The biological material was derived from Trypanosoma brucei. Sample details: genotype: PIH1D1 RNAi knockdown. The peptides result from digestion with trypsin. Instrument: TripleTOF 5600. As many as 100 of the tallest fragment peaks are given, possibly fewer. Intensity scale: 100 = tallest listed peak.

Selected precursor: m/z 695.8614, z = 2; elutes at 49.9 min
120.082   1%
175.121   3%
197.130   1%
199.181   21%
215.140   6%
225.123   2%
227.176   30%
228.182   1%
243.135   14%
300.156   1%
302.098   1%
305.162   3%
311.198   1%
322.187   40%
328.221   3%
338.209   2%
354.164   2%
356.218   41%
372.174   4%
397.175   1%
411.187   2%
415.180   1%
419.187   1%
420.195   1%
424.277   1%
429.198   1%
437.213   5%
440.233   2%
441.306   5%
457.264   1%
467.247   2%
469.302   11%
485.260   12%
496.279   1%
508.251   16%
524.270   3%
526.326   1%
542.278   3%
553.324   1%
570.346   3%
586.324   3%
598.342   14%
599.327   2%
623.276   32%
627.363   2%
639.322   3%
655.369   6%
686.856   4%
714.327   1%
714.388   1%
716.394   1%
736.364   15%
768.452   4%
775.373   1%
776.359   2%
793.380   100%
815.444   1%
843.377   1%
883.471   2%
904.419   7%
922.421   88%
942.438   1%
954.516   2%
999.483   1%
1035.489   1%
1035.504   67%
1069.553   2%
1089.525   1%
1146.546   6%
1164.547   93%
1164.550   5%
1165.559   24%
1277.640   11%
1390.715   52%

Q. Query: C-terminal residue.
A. R (arginine).

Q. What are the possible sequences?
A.
1. ILELEGLDADFR (very high)

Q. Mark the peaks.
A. 175.12 y1, 322.19 y2, 437.21 y3, 508.25 y4, 623.28 y5, 736.36 y6, 793.38 y7, 922.42 y8, 1035.50 y9, 1164.55 y10, 1277.64 y11, 639.32 y11++, 227.18 b2, 356.22 b3, 469.30 b4, 598.34 b5, 655.37 b6, 768.45 b7, 883.47 b8, 954.52 b9, 1069.55 b10, 305.16 y2-NH3, 420.20 y3-NH3, 775.37 y7-H2O, 776.36 y7-NH3, 904.42 y8-H2O, 1146.55 y10-H2O, 338.21 b3-H2O, 199.18 a2, 328.22 a3, 441.31 a4, 570.35 a5, 627.36 a6, 686.86 precursor-H2O++, 1390.72 precursor, 215.14 internal LE-CO, 225.12 internal LE-H2O, 243.14 internal LE, 300.16 internal LEG, 302.10 internal DAD, 354.16 internal ELE-H2O, 372.17 internal ELE, 415.18 internal EGLD, 429.20 internal ELEG, 485.26 internal LELE, 120.08 imm. F, 228.18 b2 isotope

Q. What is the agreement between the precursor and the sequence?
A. Referenced to the computed m/z of 695.8643, the error is -4.1 ppm.

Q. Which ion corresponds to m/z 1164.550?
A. The annotation at m/z 1164.550 is y10, which stands for the last 10 residues (ELEGLDADFR), charge 1+.

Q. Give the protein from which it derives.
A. glutamine synthetase (Tb07.27E10.120, Q57ZJ2), residues 268 to 279.

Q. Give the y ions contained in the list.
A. y1, y2, y3, y4, y5, y6, y7, y8, y9, y10 and y11.